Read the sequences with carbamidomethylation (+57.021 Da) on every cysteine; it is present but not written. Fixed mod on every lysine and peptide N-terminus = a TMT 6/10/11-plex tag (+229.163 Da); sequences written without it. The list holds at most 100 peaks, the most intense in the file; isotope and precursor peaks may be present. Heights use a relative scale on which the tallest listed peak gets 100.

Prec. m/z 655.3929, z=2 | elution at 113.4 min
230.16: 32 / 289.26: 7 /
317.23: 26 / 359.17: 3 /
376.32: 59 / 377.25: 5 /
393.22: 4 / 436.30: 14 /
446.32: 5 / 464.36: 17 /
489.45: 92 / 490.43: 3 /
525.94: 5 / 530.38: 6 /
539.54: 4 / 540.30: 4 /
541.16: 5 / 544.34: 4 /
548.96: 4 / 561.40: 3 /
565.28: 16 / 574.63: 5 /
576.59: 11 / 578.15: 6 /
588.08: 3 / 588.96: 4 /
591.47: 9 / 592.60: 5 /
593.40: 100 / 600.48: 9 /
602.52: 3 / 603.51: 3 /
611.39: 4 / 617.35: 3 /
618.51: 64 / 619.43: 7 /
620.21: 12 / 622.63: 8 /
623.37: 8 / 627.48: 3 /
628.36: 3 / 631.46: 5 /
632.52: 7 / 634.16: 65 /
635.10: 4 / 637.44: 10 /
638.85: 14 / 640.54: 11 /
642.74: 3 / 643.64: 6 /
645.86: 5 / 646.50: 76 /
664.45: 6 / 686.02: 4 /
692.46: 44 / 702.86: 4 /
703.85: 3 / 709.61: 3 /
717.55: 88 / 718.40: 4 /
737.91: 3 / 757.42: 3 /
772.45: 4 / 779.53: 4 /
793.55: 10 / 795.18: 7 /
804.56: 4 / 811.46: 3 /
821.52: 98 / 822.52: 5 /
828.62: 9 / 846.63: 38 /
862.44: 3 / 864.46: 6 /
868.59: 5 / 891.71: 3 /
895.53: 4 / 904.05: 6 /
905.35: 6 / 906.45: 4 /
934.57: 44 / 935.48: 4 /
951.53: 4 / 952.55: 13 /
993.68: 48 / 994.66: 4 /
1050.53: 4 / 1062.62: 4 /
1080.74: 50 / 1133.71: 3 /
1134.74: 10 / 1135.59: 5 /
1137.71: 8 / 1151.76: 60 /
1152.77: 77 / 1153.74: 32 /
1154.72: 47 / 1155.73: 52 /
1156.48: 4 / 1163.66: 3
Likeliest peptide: SFEVELK 99%
Mods: only the fixed ones
Chemical formula: C55[13C]8H102N10[15N]2O17
Explained intensity: 55%
Protein: Kelch-like protein 7 (KLHL7, Q8IXQ5)
Residues: 82-88
Taxon: Homo sapiens
Measured neutral mass: 1308.771 Da
Order not fixed by the main ion series: none
Annotation: a1 289.26 | b1 317.23 | y1 376.32 | y1 M+1 377.25 | a2 436.30 | b2-18 446.32 | b2 464.36 | y2 489.45 | y2 M+1 490.43 | a3 565.28 | b3 593.40 | y3-18 600.48 | y3 618.51 | y3 M+1 619.43 | prec-18^2 646.50 | a4 664.45 | b4 692.46 | y4 717.55 | y4 M+1 718.40 | a5 793.55 | b5 821.52 | b5 M+1 822.52 | y5-18 828.62 | y5 846.63 | b6 934.57 | b6 M+1 935.48 | y6 993.68 | y6 M+1 994.66

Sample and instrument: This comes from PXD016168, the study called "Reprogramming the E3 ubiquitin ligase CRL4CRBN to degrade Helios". The origin of the sample is Homo sapiens. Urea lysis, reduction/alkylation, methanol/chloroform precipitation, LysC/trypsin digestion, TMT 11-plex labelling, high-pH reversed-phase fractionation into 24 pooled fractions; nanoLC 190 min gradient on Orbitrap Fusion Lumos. Experimental condition: run type: fraction series; strain: Jurkat; material: cells; health: T-cell acute lymphoblastic leukemia cell line; time: 4 hours; tmt channels: vehicle (DMSO) x3, ALV1 1 µM, ALV2 1 µM; fraction: 20. The proteins had been digested by trypsin. Tandem mass spectra were obtained on Orbitrap Fusion Lumos by means of CID fragmentation. MS2 resolution: low (0.5 m/z tolerance).